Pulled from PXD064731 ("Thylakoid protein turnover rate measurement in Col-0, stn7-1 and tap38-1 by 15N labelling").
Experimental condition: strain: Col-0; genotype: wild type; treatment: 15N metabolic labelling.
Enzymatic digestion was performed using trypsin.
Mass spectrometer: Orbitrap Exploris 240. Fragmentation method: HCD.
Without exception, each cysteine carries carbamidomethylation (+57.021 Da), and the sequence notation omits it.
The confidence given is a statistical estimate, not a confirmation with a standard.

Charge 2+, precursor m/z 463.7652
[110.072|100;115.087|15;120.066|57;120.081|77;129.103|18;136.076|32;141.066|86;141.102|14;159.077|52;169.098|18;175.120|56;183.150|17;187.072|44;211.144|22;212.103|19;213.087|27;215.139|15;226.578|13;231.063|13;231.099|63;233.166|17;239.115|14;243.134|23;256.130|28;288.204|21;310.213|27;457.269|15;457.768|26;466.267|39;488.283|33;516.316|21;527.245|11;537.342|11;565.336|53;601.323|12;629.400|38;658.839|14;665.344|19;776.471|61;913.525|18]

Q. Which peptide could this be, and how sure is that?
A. PASPIVLET (0.98)

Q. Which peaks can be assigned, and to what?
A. {"y2-H2O": 231.099, "y1": 120.066, "b6": 565.336, "b5": 466.267, "b3": 256.130, "int(PIV)": 310.213, "b2": 169.098, "a2": 141.102, "a6": 537.342}

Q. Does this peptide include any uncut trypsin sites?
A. No.